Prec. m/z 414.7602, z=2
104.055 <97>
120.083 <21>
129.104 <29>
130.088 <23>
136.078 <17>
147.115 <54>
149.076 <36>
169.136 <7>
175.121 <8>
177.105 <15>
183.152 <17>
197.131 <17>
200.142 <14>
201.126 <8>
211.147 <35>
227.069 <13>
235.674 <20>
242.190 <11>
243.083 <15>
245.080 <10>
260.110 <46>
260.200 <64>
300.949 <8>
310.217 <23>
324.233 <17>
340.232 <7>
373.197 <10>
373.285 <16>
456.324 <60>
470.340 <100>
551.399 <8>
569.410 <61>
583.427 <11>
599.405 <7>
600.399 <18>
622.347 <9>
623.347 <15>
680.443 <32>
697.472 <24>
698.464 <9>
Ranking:
1) MQLPVIK (prob. 0.99)
Chemical formula: C38H69N9O9S; Theoretical neutral mass: 827.4939 Da; Precursor mass error: +14.4 ppm; Cleavages seen: 5 of 6; Protein's organism: Carnobacterium maltaromaticum
Assignments:
  104.055 imm M
  260.200 y2
  569.410 y5
  456.324 y4
  147.115 y1
  260.110 b2
  211.147 LP internal
  680.443 y6-NH3
  129.104 y1-H2O
  697.472 y6
  310.217 LPV internal
  130.088 y1-NH3
  183.152 LP-CO internal
  197.131 PV internal
  243.083 b2-NH3
  242.190 y2-H2O
  373.197 b3
  169.136 PV-CO internal

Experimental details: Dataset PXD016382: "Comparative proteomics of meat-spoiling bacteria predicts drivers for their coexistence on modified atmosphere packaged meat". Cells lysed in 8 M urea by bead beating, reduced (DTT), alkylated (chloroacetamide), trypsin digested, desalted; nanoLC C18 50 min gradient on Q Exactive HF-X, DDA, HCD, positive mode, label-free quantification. Sample conditions: material: bacterial cells; medium: meat simulation medium; time: exponential growth phase. The peptides result from digestion with trypsin. The measurements used Q Exactive HF-X as the mass spectrometer and HCD for fragmentation.